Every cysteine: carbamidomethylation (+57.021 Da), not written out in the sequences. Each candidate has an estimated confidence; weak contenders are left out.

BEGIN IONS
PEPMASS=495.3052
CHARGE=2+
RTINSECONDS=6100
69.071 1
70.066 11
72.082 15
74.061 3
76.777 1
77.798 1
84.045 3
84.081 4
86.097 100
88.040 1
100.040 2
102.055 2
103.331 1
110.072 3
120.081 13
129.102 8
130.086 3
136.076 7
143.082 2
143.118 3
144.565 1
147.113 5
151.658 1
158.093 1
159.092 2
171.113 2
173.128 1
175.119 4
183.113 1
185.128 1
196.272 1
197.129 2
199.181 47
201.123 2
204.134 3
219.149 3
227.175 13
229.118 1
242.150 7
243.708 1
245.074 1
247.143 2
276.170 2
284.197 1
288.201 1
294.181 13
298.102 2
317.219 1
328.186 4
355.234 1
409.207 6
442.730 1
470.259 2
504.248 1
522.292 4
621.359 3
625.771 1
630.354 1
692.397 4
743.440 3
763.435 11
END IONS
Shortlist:
- LIAAVLDFK (confidence 99%)
Elemental formula: C48H80N10O12 | Monoisotopic mass: 988.5957 Da | Share of listed intensity explained: 79% | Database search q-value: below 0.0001 | Protein match: Choline/carnitine acyltransferase domain-containing protein (cratb, A0A8C4E9F1) | Position in protein: 167-175 | Protein's organism: Dicentrarchus labrax | Observed mass: 988.596 Da | Stretches of unproven order: none
Peaks accounted for:
y1 147.113
y2 294.181
y3 409.207
y4 522.292
y5 621.359
y6 692.397
y7 763.435
b2 227.175
y1-H2O 129.102
y1-NH3 130.086
y2-H2O 276.170
a2 199.181
int(AA) 143.082
int(AV-CO) 143.118
int(AV) 171.113
int(IA) 185.128
int(LD-CO) 201.123
int(LD) 229.118
int(AAV) 242.150
int(AVL) 284.197
int(VLD) 328.186
int(IAAV) 355.234
imm(V) 72.082
imm(K-NH3) 84.081
imm(L/I) 86.097
imm(D) 88.040
imm(F) 120.081

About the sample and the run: The sample derives from Dicentrarchus labrax. Sample conditions: material: liver; time: 85 days of feeding. Proteolysis was carried out with trypsin. The data come from Q Exactive.